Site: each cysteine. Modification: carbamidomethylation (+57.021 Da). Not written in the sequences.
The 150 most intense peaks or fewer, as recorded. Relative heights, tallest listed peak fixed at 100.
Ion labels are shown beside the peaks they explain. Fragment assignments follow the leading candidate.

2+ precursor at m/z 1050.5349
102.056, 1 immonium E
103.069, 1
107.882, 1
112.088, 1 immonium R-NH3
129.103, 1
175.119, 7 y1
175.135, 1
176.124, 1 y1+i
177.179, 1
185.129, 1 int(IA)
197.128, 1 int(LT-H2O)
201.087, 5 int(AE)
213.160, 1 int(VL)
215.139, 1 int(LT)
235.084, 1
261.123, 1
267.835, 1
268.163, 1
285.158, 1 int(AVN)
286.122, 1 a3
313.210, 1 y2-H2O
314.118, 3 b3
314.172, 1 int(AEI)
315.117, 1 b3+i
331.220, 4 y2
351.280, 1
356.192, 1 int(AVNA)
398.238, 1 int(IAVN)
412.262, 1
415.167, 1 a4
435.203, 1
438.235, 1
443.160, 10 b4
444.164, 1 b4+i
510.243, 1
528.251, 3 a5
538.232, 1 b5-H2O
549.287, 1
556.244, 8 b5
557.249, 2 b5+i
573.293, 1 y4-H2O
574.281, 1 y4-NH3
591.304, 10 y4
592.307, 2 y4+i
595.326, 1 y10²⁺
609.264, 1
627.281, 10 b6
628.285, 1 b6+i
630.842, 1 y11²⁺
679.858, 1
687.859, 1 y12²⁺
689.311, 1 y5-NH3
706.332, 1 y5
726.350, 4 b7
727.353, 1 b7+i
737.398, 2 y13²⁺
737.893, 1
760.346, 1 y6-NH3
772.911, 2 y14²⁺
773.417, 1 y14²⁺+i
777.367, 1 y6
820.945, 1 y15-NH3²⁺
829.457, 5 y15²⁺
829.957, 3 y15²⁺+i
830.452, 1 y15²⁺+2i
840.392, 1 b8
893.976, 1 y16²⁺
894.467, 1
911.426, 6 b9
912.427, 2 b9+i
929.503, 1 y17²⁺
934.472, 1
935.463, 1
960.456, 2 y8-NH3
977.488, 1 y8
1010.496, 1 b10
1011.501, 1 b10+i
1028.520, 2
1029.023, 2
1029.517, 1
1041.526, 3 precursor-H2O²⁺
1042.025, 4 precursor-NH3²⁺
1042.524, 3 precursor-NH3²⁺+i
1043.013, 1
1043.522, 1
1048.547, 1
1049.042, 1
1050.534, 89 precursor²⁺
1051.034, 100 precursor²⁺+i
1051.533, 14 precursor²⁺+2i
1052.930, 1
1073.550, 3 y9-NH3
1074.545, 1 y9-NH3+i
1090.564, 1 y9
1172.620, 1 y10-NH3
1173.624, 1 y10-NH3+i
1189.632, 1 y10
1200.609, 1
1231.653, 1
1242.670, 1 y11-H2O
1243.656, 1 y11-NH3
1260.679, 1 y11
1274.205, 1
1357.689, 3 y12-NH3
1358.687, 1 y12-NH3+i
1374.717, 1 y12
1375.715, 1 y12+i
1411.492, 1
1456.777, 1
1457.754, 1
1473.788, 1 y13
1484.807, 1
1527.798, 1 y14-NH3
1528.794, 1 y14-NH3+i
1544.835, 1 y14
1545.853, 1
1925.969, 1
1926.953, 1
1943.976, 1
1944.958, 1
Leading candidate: [Gln->pyro-Glu]-QMAEIAVNAVLTVADMERR
Posterior probability: 0.99
Mods: cyclisation to pyroglutamate on the N-terminus; Formula: C88H150N26O29S2; Mass error: +2.3 ppm; Bonds covered: 15 of 18; Protein's organism: Homo sapiens; Order not shown by the fragments: Q1-M2, T12-V13, M16-E17

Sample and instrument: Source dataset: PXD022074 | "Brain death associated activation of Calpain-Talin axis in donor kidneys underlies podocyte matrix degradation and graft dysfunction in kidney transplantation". Source organism: Homo sapiens. Experimental condition: run type: fraction series; material: kidney cortex biopsy, pooled; fraction: gel slice 12. Peptides were produced with trypsin as the protease. The instrument used was Q Exactive HF.